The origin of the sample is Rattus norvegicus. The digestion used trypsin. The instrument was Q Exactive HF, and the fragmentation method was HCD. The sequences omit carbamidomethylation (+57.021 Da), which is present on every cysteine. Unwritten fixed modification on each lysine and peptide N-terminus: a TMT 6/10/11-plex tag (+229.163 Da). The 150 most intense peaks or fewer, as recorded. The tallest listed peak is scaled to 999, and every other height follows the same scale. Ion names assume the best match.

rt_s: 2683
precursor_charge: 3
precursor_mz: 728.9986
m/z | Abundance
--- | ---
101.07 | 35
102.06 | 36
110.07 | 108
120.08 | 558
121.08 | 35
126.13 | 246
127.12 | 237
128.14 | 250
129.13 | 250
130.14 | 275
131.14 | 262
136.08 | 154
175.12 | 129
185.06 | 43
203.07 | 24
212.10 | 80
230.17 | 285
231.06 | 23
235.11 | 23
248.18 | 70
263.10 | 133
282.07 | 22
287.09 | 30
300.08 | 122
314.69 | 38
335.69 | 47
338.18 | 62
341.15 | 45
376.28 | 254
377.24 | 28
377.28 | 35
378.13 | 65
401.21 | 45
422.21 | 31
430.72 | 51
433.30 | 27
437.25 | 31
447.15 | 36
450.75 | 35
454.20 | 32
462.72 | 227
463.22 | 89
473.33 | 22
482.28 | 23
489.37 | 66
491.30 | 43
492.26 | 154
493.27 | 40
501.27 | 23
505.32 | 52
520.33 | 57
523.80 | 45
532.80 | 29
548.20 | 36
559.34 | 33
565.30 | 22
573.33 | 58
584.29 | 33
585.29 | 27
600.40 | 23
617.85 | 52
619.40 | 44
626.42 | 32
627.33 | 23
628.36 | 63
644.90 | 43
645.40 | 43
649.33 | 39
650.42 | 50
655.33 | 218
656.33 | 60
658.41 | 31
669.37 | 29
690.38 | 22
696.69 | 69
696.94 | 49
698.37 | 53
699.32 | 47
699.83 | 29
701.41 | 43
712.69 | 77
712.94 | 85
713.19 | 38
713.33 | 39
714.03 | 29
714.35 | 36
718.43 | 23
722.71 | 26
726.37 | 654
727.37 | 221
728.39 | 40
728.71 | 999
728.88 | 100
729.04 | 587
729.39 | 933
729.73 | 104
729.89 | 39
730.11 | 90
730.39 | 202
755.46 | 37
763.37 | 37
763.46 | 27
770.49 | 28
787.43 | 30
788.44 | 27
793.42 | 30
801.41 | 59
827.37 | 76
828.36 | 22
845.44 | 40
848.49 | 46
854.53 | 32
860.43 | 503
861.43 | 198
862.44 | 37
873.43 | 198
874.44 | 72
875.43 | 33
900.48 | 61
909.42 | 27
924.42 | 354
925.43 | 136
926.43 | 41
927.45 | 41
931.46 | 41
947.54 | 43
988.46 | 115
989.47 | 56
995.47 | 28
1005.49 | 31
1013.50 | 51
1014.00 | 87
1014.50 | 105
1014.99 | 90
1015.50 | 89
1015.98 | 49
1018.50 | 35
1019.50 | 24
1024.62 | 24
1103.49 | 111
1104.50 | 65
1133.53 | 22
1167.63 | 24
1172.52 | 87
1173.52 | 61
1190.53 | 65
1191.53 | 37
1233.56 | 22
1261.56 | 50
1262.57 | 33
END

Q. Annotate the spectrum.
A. 102.06 imm. E, 120.08 imm. F, 121.08 imm. F isotope, 126.13 tag reporter, 127.12 tag reporter, 128.14 tag reporter, 129.13 tag reporter, 130.14 tag reporter, 131.14 tag reporter, 136.08 imm. Y, 175.12 y1, 185.06 internal DS-H2O, 203.07 internal DS, 212.10 internal PN, 230.17 intact tag, 231.06 internal DD, 235.11 internal YA, 263.10 internal FD, 338.18 y2, 341.15 internal PNE, 377.24 b1, 378.13 internal FDD, 430.72 y7-CH4SO 2+, 437.25 y3, 454.20 y7-NH3 2+, 462.72 y7 2+, 463.22 y7 2+ isotope, 492.26 b2, 493.27 b2 isotope, 584.29 y4, 627.33 a3, 649.33 y5-CH4SO, 655.33 b3, 656.33 b3 isotope, 698.37 a4, 713.33 y5, 726.37 b4, 727.37 b4 isotope, 763.37 y6-CH4SO, 827.37 y6, 845.44 a5, 860.43 y7-CH4SO, 861.43 y7-CH4SO isotope, 862.44 y7-CH4SO 2nd isotope, 873.43 b5, 874.44 b5 isotope, 924.42 y7, 925.43 y7 isotope, 926.43 y7 2nd isotope, 931.46 y8-CH4SO, 988.46 b6, 989.47 b6 isotope, 1018.50 y9-CH4SO, 1019.50 y9-CH4SO isotope, 1103.49 b7, 1104.50 b7 isotope, 1172.52 b8-H2O, 1173.52 b8-H2O isotope, 1190.53 b8, 1191.53 b8 isotope, 1233.56 a9, 1261.56 b9, 1262.57 b9 isotope

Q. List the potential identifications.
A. FDYAFDDSAPNEM[Oxidation]VYR - 99%

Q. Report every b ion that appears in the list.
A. b1, b2, b3, b4, b5, b6, b7, b8 and b9.

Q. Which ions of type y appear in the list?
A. y1, y2, y3, y4, y5, y6 and y7.

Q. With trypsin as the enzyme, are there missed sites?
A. None were missed.